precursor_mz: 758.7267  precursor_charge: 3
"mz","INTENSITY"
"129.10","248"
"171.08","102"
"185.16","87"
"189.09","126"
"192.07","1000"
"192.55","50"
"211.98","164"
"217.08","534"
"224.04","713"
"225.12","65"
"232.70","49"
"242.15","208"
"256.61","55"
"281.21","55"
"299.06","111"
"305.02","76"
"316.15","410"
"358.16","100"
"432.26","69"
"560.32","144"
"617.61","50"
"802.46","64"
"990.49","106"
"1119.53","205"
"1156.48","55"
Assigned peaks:
217.08: b2
316.15: b3
1119.53: y10
560.32: y5
189.09: a2
990.49: y9
358.16: int. LED
432.26: y4
802.46: y7
Sequences that fit: {"TDVLQLEDLKEGMELQGTVR": 0.90}
PTMs: none | Elemental formula: C96H164N26O35S | Monoisotopic mass: 2273.1573 Da | Share of listed intensity explained: 36% | Cleavages seen: 7 of 19 | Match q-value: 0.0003 | From protein: Uncharacterized protein YdcI (ydcI, O31489)

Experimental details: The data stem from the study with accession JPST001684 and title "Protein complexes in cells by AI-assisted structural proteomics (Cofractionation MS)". Source organism: Bacillus subtilis subsp. subtilis str. 168. The protease here was trypsin. Spectra were acquired on Q Exactive.